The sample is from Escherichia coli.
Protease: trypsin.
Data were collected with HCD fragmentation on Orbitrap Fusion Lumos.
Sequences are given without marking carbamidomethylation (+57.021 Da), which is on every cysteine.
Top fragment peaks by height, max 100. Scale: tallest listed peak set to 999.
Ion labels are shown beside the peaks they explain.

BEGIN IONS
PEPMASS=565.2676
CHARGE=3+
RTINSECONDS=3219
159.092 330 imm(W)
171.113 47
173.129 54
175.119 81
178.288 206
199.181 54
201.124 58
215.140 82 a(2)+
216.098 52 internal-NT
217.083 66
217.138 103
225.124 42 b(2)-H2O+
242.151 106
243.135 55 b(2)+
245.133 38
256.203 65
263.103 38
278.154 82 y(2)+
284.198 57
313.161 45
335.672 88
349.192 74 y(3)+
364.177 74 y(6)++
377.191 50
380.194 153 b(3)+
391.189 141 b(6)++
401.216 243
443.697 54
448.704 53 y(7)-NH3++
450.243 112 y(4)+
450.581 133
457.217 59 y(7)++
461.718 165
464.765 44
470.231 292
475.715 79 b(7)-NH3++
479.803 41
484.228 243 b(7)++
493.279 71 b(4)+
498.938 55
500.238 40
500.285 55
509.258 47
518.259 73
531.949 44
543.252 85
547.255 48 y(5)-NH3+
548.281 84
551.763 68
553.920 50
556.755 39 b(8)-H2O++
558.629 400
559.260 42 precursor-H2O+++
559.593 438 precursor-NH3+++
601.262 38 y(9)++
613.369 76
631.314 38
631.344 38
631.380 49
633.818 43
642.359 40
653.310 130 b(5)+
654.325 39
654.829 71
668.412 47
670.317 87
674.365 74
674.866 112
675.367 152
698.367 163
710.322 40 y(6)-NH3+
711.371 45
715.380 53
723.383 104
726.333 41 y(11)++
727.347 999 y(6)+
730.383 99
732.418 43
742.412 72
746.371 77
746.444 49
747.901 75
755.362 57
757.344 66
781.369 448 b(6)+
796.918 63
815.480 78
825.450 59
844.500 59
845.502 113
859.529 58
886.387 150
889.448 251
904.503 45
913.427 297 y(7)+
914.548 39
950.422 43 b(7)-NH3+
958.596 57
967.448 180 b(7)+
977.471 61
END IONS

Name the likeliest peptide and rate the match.
LEHICQWYNTAMK, probability 0.99

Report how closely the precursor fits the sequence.
Since the calculated m/z is 565.2657, the error works out to +3.4 ppm.